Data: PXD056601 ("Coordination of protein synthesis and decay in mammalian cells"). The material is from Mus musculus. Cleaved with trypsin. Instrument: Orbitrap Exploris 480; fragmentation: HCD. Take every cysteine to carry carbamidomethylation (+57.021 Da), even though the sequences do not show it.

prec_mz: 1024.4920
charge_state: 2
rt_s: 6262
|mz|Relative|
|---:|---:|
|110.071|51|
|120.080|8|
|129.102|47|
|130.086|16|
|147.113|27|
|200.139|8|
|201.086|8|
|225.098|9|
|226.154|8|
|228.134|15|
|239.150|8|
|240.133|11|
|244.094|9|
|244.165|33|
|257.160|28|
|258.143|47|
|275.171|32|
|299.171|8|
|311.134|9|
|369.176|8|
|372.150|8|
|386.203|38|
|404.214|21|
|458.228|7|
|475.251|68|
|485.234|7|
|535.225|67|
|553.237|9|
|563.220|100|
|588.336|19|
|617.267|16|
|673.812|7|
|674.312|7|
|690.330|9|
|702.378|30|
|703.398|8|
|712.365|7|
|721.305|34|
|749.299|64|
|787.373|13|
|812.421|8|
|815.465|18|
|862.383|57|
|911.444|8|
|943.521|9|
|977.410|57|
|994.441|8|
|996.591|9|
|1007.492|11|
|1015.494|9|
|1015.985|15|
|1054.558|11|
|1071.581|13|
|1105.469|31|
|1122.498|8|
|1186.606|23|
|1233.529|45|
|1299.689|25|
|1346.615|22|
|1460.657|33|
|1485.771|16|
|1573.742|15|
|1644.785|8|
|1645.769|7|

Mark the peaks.
147.113 y1
275.171 y2
404.214 y3
475.251 y4
588.336 y5
702.378 y6
815.465 y7
943.521 y8
1071.581 y9
1186.606 y10
1299.689 y11
1485.771 y12
311.134 b3
563.220 b5
749.299 b6
862.383 b7
977.410 b8
1105.469 b9
553.237 b9(2+)
1233.529 b10
617.267 b10(2+)
1346.615 b11
673.812 b11(2+)
1460.657 b12
1573.742 b13
787.373 b13(2+)
1644.785 b14
129.102 y1-H2O
130.086 y1-NH3
257.160 y2-H2O
258.143 y2-NH3
386.203 y3-H2O
458.228 y4-NH3
1054.558 y9-NH3
535.225 a5
721.305 a6
1015.494 precursor-H2O(2+)
1015.985 precursor-NH3(2+)
200.139 internal LN-CO
201.086 internal AE
228.134 internal LN
244.094 internal QD
299.171 internal NIA
372.150 internal DQQ
485.234 internal LDQQ
110.071 H immonium
674.312 b11(2+)+i

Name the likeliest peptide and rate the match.
[Gln->pyro-Glu]-QAQDHWLDQQLNIAEQK [0.99]